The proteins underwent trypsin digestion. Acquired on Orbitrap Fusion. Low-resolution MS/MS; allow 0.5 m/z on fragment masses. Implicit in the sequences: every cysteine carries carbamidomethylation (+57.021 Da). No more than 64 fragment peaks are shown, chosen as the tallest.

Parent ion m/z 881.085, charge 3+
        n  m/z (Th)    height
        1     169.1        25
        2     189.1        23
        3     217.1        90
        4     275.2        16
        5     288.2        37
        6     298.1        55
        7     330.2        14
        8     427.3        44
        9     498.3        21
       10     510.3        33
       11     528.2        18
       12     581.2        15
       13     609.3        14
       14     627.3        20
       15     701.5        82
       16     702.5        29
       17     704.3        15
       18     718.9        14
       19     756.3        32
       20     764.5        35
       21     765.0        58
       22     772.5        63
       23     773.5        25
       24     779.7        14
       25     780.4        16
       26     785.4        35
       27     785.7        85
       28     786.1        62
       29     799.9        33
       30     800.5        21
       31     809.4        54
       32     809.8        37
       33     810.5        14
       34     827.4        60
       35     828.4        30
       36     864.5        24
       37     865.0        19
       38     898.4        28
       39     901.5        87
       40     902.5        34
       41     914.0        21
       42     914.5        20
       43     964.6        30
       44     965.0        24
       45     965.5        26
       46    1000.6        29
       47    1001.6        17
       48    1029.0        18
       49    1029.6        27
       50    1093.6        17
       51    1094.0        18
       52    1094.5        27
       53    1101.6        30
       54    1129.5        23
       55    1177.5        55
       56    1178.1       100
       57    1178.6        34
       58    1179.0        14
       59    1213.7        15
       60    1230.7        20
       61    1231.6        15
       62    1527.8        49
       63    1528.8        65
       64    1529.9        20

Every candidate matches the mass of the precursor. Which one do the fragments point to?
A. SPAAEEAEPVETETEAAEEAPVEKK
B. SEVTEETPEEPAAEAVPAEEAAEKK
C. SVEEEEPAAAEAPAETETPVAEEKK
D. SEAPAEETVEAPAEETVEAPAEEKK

D, SEAPAEETVEAPAEETVEAPAEEKK.

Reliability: 99%
Peak annotations: 189.1 is a2+; 217.1 is b2+; 275.2 is y2+; 288.2 is b3+; 510.3 is y14+++; 701.5 is y6+; 702.5 is y6+ M+1; 764.5 is y14++; 772.5 is y7+; 773.5 is y7+ M+1; 785.7 is y22+++; 799.9 is y15++; 809.4 is y23+++; 864.5 is y16++; 901.5 is y8+; 902.5 is y8+ M+1; 914.0 is y17++; 914.5 is b9+; 964.6 is y18++; 1000.6 is y9+; 1001.6 is y9+ M+1; 1029.0 is y19++; 1094.0 is y20++; 1101.6 is y10+; 1177.5 is y22++; 1230.7 is y11+; 1231.6 is y11+ M+1; 1527.8 is y14+